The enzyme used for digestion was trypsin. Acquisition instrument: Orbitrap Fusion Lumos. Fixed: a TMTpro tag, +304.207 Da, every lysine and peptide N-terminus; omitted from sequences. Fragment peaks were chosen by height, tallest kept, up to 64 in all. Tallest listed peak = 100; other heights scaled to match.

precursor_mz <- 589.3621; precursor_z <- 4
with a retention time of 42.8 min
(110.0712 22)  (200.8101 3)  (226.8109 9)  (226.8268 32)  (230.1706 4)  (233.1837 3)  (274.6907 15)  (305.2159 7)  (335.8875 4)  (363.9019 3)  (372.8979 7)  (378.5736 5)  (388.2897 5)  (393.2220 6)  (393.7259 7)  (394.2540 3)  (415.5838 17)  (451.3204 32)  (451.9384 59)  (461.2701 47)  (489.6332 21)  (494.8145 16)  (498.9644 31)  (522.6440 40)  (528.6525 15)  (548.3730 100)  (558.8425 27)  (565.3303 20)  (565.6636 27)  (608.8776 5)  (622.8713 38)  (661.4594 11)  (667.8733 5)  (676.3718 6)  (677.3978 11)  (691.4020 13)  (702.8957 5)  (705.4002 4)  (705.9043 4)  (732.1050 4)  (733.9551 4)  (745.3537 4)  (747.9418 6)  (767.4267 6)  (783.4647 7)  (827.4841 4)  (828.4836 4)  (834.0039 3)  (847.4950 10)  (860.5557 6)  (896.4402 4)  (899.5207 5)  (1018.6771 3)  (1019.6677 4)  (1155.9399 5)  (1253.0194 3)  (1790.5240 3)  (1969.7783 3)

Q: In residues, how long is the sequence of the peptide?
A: It has 12 residues.

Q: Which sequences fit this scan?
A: NKHQQHLAQLPK
ID confidence: 0.99

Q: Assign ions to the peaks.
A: imm H at 110.0712, y2(2+) at 274.6907, intact tag at 305.2159, b4(3+) at 372.8979, b5(3+) at 415.5838, y1 at 451.3204, b6(3+) at 461.2701, b3(2+) at 494.8145, b7(3+) at 498.9644, b8(3+) at 522.6440, y2 at 548.3730, b4(2+) at 558.8425, b9(3+) at 565.3303, b9(3+) 13C at 565.6636, b5(2+) at 622.8713, y3 at 661.4594, b6(2+) at 691.4020, b7(2+) at 747.9418, b8(2+) at 783.4647, b9(2+) at 847.4950, y5 at 860.5557

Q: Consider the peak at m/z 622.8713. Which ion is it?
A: m/z 622.8713 represents b5(2+), namely the first 5 residues (NKHQQ), charge 2+.

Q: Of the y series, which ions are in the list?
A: y1, y2, y3 and y5.

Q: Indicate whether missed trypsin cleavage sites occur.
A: Uncut after K2; total 1.

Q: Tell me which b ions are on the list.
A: b3, b4, b5, b6, b7, b8 and b9.